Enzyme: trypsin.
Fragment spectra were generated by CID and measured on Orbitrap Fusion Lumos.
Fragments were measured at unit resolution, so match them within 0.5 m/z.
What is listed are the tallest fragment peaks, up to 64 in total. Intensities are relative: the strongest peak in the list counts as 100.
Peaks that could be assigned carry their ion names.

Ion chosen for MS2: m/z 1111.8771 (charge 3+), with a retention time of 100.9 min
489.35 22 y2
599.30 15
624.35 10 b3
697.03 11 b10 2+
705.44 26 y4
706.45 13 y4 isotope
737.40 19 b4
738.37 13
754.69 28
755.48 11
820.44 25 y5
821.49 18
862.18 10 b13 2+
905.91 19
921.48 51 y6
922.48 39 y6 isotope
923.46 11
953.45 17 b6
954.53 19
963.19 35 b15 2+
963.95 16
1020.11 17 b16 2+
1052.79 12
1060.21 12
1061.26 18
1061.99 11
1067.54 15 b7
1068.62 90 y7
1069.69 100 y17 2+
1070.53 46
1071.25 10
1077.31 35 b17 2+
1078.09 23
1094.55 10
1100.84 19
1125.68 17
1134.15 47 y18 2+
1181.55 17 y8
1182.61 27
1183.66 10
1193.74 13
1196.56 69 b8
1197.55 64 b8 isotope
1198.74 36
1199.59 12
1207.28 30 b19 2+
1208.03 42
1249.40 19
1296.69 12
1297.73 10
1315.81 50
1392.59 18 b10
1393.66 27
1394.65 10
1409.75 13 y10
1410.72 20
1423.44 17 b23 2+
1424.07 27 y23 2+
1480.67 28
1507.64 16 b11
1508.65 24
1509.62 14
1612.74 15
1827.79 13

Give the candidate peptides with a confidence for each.
(tmt)-EQHLSENEPVDTNSDNNLFTDTDLK(tmt)
Confidence in the match: 0.99
Other possibilities: none

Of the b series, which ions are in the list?
b3, b4, b6, b7, b8, b10, b11, b13, b15, b16, b17, b19 and b23.

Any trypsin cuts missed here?
No, none.

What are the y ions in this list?
y2, y4, y5, y6, y7, y8, y10, y17, y18 and y23.

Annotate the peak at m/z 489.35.
The ion y2 accounts for m/z 489.35: the last 2 residues (LK), charge 1+.